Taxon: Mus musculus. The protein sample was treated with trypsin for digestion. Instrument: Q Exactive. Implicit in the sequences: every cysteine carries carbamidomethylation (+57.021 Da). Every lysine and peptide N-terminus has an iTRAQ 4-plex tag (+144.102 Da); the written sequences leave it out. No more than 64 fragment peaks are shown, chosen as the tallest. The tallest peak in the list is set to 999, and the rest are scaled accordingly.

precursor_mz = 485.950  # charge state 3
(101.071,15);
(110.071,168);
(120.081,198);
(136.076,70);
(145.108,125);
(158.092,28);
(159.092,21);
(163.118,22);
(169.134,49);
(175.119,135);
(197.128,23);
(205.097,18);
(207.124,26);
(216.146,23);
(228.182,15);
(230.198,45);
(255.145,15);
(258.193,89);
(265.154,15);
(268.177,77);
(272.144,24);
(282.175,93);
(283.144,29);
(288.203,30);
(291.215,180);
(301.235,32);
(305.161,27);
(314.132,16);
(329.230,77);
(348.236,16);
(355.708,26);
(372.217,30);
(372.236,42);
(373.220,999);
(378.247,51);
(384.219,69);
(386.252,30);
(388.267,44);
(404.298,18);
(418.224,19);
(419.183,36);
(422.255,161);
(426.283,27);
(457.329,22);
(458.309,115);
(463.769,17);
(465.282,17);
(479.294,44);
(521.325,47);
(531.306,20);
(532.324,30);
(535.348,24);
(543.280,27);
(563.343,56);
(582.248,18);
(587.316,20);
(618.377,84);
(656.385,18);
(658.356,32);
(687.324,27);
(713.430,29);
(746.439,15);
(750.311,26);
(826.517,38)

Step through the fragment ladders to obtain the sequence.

At charge 3+, a precursor m/z of 485.950 gives a neutral mass of 1454.828 Da.

y series, read from the C-terminus, starting from water plus a proton (19.018):
y1 291.215: +272.197 = K(+144.10)
y2 422.255: +131.040 = M
y3 521.325: +99.070 = V
y4 618.377: +97.052 = P
y ion 746.439: +128.062 = possibly Q, or A + G (order not shown)
Gap between the last y ion and the whole peptide (MH+): 709.40 = a stretch of undetermined residues

Reading from the N-terminal end, the b series starts at a proton (1.007):
b1 216.146: +215.139 = A with the terminal +144.10
b2 329.230: +113.084 = L/I
b3 426.283: +97.053 = P
b4 563.343: +137.060 = H

From b 563.343, y 746.439 and the neutral mass: 147.06 = F

Result: ALPHF<gap 128.062>PVMK, incomplete where a mass is shown. L is written for L/I.

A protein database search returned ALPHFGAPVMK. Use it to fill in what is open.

GA weighs 128.059, for the gap of 128.062.
The whole peptide comes to 1454.831 Da, against 1454.828 measured.

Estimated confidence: 99%
Interpreted peaks: 110.071 -> Imm-H | 120.081 -> Imm-F | 145.108 -> cleaved tag | 216.146 -> b1 | 282.175 -> b4 2+ | 291.215 -> y1 | 301.235 -> a2 | 329.230 -> b2 | 355.708 -> b5 2+ | 384.219 -> b6 2+ | 422.255 -> y2 | 426.283 -> b3 | 521.325 -> y3 | 535.348 -> a4 | 563.343 -> b4 | 618.377 -> y4 | 746.439 -> y6